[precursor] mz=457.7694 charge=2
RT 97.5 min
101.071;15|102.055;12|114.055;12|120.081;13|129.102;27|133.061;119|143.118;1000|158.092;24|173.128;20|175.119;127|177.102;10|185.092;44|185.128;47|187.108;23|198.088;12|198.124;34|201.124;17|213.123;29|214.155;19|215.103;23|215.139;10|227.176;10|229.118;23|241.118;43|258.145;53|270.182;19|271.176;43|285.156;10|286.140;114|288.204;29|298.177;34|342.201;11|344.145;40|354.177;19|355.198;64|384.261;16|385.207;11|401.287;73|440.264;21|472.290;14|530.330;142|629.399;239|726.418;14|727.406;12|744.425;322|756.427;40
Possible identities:
#1 [Carbamidomethyl]-IDVEILR	high
Chemical formula: C40H71N11O13; Share of listed intensity explained: 78%; Bonds covered: 6 of 6; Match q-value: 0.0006; Protein match: Desmocollin-1 (DSC1, Q08554); Location: 368-374; Observed mass: 913.524 Da
Peak identities:
143.118  a1+
744.425  y6+
629.399  y5+
530.330  y4+
175.119  y1+
286.140  b2+
401.287  y3+
258.145  a2+
271.176  y2-NH3+
344.145  int DVE
288.204  y2+
158.092  y1-NH3+
215.103  int DV
229.118  int VE
187.108  int DV-CO
201.124  int VE-CO
384.261  y3-NH3+
726.418  y6-H2O+
102.055  imm. E
727.406  y6-NH3+
385.207  b3+
342.201  int VEI
227.176  int IL

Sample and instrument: The specimen is from Homo sapiens. Sample details: material: skin stratum corneum (tape strip); clinical group: actinic keratosis lesion. The sample was digested using trypsin. Run on Q Exactive, fragmented with HCD.